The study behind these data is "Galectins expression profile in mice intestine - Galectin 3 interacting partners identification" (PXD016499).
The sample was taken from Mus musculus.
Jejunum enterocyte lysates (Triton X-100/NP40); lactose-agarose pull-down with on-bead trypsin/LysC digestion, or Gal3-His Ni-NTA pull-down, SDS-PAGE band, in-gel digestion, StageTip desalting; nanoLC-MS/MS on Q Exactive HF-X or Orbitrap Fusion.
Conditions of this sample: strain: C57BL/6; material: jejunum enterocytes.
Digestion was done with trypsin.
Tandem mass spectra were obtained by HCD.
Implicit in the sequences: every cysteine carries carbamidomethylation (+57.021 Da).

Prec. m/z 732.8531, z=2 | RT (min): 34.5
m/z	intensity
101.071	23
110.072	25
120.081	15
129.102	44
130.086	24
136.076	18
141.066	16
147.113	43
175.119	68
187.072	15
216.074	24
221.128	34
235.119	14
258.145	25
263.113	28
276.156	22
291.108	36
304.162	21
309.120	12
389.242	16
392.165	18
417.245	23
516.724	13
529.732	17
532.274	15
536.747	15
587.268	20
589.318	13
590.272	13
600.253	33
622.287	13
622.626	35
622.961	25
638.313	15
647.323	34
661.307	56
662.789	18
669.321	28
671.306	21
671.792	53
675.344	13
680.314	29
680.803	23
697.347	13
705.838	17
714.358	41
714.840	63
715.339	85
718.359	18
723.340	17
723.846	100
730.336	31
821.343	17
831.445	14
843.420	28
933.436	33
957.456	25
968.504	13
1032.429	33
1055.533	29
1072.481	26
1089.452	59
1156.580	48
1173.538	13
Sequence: (ac)-EHTSHLEAELEK (70%)
Fragment ions:
723.85	p-H2O++
1156.58	y(10)
129.10	y(1)-H2O
147.11	y(1)
291.11	b(2)-H2O
647.32	y(11)++
1055.53	y(9)
258.15	y(2)-H2O
110.07	imm. H
130.09	y(1)-NH3
276.16	y(2)
718.36	y(6)
529.73	b(9)-H2O++
389.24	y(3)
638.31	y(11)-H2O++
831.45	y(7)
589.32	y(5)
968.50	y(8)
309.12	b(2)